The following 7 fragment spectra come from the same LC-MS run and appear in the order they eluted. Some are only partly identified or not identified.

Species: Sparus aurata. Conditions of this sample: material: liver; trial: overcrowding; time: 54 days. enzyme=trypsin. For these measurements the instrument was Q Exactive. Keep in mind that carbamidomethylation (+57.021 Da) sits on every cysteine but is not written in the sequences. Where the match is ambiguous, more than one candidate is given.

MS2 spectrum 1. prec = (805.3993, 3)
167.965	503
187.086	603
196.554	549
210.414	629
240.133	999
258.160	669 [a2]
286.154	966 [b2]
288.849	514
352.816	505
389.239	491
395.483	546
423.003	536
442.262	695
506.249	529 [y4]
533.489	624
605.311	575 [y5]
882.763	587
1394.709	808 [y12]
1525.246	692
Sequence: VWANYEEKPVEEVVHVTEEK
ID confidence: 0.60

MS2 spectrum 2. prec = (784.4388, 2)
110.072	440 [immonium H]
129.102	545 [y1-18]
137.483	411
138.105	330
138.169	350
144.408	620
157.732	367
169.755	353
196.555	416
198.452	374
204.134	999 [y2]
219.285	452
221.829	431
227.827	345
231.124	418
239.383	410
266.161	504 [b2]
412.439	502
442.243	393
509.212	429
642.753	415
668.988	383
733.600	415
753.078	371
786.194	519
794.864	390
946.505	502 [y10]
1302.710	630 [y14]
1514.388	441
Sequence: KHGSVIMAAVGEAIGK
ID confidence: 0.60

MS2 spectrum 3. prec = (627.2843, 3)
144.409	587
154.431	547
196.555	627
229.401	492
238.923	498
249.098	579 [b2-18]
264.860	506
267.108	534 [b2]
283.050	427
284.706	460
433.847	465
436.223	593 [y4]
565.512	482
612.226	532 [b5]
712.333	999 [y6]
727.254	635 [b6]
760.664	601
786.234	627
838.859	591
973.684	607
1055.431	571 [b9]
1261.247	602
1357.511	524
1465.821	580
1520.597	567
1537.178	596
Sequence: EHSEEDLSQLFEASMK
ID confidence: 0.90

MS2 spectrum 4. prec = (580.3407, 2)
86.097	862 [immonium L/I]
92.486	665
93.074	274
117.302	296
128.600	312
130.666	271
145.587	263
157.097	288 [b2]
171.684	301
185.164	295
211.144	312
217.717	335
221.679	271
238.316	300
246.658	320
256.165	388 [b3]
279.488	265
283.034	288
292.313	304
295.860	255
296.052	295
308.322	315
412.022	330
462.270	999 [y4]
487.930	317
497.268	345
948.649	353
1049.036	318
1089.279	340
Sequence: VGVIDLTPFAK
ID confidence: 0.90

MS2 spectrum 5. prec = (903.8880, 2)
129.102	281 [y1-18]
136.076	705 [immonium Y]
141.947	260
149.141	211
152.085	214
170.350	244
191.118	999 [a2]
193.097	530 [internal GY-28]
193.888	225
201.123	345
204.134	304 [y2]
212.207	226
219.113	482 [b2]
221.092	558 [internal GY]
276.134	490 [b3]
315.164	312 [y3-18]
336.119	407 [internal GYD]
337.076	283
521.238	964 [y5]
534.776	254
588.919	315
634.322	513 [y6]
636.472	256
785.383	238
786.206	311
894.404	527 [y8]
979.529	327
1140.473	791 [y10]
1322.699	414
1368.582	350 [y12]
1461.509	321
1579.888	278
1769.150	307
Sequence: AFGYDIDMMEIGMEGK
ID confidence: 0.99

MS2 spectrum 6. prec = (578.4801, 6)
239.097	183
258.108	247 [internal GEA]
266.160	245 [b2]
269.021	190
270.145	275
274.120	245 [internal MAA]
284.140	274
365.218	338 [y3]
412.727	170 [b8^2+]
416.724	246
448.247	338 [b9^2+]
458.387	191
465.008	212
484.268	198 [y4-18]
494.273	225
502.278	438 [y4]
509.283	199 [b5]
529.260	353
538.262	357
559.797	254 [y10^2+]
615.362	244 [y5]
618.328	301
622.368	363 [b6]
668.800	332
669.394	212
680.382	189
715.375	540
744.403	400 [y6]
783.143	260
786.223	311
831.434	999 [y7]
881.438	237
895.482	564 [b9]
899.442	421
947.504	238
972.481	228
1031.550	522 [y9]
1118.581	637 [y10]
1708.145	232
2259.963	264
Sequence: KHGSVIMAAVGEAIGKIDDLTGALSSLSELHAFK
ID confidence: 0.90

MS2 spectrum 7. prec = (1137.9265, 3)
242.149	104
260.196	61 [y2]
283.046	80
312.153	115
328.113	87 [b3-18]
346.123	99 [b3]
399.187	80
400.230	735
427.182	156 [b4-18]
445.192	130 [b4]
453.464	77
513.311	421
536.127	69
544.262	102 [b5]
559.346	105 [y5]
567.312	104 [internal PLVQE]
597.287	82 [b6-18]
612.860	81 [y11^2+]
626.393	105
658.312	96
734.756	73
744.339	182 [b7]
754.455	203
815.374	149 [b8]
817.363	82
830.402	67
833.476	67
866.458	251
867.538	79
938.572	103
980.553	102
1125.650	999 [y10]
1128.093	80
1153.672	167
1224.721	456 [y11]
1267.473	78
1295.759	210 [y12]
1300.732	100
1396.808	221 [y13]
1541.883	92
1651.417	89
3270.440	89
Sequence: ESEVVAEATEGAVETIVETATAVPLVQEVEAIK
ID confidence: 0.90